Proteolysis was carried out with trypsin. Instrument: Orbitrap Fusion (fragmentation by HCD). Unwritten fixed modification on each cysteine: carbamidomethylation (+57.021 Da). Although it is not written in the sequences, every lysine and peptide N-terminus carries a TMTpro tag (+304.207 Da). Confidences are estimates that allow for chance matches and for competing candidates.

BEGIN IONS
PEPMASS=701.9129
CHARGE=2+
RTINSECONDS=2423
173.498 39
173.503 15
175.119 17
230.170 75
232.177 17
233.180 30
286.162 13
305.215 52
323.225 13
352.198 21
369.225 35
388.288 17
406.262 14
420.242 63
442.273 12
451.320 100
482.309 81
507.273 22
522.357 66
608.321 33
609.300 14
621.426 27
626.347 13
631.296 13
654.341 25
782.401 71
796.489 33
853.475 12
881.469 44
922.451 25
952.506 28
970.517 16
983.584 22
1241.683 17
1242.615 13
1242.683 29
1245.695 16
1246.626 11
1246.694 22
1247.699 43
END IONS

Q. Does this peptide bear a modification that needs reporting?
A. No, none to report.

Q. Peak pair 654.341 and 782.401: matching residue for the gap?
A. The distance between the peaks is 128.060, which fits the residue mass of glutamine (Q), 128.059.

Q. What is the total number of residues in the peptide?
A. Its length is 7 residues.

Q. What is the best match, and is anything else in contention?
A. {"DSFQVAK": 0.99}

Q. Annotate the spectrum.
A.
mz,ion
305.215,tag ion
420.242,b1
451.320,y1
507.273,b2
522.357,y2
621.426,y3
626.347,a3
654.341,b3
782.401,b4
853.475,a5
881.469,b5
952.506,b6
983.584,y6

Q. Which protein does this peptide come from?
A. Pleckstrin homology, MyTH4 and FERM domain containing H1 (Plekhh1, A0A8I6ALY5), residues 383 to 389.